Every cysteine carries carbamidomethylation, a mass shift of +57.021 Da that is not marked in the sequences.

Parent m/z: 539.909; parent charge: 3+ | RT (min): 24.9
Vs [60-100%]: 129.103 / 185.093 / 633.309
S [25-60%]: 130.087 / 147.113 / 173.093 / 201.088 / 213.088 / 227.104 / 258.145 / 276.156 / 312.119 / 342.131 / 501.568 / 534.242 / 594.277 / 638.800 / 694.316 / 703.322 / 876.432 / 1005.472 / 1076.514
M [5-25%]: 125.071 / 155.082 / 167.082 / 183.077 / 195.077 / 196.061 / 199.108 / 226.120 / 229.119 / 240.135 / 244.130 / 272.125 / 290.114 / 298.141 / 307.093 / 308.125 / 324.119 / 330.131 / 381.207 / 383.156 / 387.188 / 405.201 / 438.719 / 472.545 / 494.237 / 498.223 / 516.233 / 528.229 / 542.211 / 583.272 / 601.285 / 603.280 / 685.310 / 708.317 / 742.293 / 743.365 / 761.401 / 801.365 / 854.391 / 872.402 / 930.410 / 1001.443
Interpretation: DPEAEAEDKVEEEK (99%)
Molecular formula: C66H104N16O31
Calculated mass: 1616.7053 Da
Share of listed intensity explained: 82%
Marked peaks: 147.113 (y1), 276.156 (y2), 405.201 (y3), 534.242 (y4), 633.309 (y5), 761.401 (y6), 381.207 (y6++), 876.432 (y7), 438.719 (y7++), 1005.472 (y8), 1076.514 (y9), 603.280 (y10++), 638.800 (y11++), 703.322 (y12++), 501.568 (y13+++), 213.088 (b2), 342.131 (b3), 542.211 (b5), 742.293 (b7), 129.103 (y1-H2O), 130.087 (y1-NH3), 258.145 (y2-H2O), 387.188 (y3-H2O), 516.233 (y4-H2O), 494.237 (y8-H2O++), 594.277 (y10-H2O++), 694.316 (y12-H2O++), 195.077 (b2-H2O), 324.119 (b3-H2O), 185.093 (a2), 173.093 (internal-EA-CO), 183.077 (internal-EA-H2O), 199.108 (internal-PE-CO), 201.088 (internal-EA), 227.104 (internal-PE), 229.119 (internal-VE), 244.130 (internal-DK), 272.125 (internal-AEA), 298.141 (internal-PEA), 312.119 (internal-EAE-H2O), 330.131 (internal-EAE), 498.223 (internal-PEAEA)

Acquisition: Sampled organism(s): Fusarium graminearum. The sample: extract: stress granule-enriched fraction. The peptides come from proteins digested with trypsin. The measurements were made on Q Exactive.